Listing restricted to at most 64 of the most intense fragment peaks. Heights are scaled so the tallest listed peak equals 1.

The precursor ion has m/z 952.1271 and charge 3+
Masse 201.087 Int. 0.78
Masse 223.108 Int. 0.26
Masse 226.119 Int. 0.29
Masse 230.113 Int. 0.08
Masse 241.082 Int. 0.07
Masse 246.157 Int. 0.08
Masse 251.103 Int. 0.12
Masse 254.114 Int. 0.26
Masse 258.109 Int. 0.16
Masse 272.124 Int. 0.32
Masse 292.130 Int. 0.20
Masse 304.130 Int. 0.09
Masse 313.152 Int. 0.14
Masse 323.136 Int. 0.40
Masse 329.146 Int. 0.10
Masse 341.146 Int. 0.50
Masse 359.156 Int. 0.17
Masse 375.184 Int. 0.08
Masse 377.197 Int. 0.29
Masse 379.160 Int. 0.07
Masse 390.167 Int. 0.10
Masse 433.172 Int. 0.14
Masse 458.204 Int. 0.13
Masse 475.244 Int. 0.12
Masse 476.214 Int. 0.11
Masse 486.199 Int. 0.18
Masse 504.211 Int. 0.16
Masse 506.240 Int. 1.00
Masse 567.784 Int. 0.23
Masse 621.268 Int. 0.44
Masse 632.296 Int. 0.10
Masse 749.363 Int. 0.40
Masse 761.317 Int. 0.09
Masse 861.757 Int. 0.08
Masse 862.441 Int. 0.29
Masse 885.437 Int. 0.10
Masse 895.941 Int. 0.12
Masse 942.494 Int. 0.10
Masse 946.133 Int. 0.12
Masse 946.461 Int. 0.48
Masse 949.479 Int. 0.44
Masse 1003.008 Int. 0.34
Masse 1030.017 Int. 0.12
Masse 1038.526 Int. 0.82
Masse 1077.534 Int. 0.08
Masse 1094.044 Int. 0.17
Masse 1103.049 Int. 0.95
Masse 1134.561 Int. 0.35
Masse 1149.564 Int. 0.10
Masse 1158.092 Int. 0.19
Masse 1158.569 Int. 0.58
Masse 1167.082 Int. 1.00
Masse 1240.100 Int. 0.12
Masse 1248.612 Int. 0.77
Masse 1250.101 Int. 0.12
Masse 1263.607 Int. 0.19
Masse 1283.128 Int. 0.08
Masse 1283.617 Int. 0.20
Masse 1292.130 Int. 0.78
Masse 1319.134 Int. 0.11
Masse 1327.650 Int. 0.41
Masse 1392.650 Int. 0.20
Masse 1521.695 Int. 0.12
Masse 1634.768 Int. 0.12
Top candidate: EAASYQEALTRLEEEGQSLKDEMAR - 99%
Molecular formula: C118H192N34O46S | Calculated monoisotopic mass: 2853.3451 Da | Matched intensity: 87% | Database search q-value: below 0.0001 | Protein's organism: Felis catus | Neutral mass: 2853.359 Da | Order taken from the database: E1-A2, A24-R25
What each peak is:
b(2) 201.087
internal SY-CO 223.108
internal AAS 230.113
y(2) 246.157
internal SY 251.103
b(3)-H2O 254.114
internal QE 258.109
b(3) 272.124
internal YQ 292.130
internal QEA 329.146
b(4)-H2O 341.146
b(4) 359.156
y(6)²⁺ 375.184
y(3) 377.197
internal SYQ 379.160
y(8)²⁺ 475.244
b(5)-H2O 504.211
y(4) 506.240
y(10)²⁺ 567.784
y(5) 621.268
y(6) 749.363
b(7)-H2O 761.317
y(22)³⁺ 861.757
y(7) 862.441
y(23)³⁺ 885.437
y(15)²⁺ 895.941
precursor-H2O³⁺ 946.133
y(16)²⁺ 946.461
y(8) 949.479
y(17)²⁺ 1003.008
y(18)-NH3²⁺ 1030.017
y(18)²⁺ 1038.526
y(9) 1077.534
y(19)-H2O²⁺ 1094.044
y(19)²⁺ 1103.049
y(10) 1134.561
y(20)-NH3²⁺ 1158.569
y(20)²⁺ 1167.082
y(21)-NH3²⁺ 1240.100
y(21)²⁺ 1248.612
y(11) 1263.607
y(22)-H2O²⁺ 1283.128
y(22)-NH3²⁺ 1283.617
y(22)²⁺ 1292.130
y(23)-NH3²⁺ 1319.134
y(23)²⁺ 1327.650
y(12) 1392.650
y(13) 1521.695
y(14) 1634.768

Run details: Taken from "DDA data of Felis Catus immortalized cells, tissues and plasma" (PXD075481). The sample was obtained from Felis catus. Resource study building a PeptideAtlas of the domestic cat proteome from immortalized feline cell lines, several tissues and serum using DDA proteomics. Tissues come from a single healthy cat, acquired as technical replicate runs; the aim is identification coverage, not comparison between groups. Conditions of this sample: material: brain tissue; health: healthy. Proteins were proteolysed with trypsin. Instrument and fragmentation method: Q Exactive HF, HCD.